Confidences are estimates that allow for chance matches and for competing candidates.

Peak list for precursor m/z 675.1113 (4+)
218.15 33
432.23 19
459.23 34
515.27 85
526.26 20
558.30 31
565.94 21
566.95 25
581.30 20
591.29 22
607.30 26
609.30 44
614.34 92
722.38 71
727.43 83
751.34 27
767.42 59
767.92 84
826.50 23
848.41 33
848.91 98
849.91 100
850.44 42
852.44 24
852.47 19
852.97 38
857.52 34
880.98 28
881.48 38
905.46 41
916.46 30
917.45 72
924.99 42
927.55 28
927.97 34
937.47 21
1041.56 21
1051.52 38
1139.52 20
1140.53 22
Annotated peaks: 515.27 y4, 614.34 y5 +V, 727.43 y6 +L, 826.50 y7 +V, 927.55 y8 +T, 767.42 y14^2, 852.47 y16^2 +GL, 880.98 y17^2 +G, 609.30 b6, 722.38 b7 +I, 850.44 b8 +Q, 937.47 b9 +S, 1051.52 b11 +GG, 526.26 b11^2, 591.29 b6-18, 927.97 b19-17^2, 581.30 a6, 767.92 y14^2 isotope, 852.97 y16^2 isotope, 881.48 y17^2 isotope
Proposed sequence: DGVSHLIQSGGLGGLQHNTVLVGWPR
Confidence: 90%
Not ruled out: nothing close
Modified residues: none | Calculated mass: 2696.4147 Da | Mass error: +0.5 ppm | Intensity explained: 54% | Bonds covered: 12 of 25 | From protein: Solute carrier family 12 member 5 (SLC12A5, Q9H2X9) | Position in protein: 775-800 | Taxon: Homo sapiens

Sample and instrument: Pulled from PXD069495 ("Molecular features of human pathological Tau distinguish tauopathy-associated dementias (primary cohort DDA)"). The sample analysed here came from Homo sapiens. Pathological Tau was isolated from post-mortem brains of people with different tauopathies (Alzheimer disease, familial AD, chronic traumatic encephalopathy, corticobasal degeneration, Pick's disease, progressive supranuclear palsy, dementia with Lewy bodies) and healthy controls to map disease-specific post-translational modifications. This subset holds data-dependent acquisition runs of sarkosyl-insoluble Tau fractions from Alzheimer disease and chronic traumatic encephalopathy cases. The sample: material: cerebral cortex; clinical group: chronic traumatic encephalopathy; extract: sarkosyl-insoluble fraction. The digesting enzyme was trypsin. The data come from timsTOF Pro.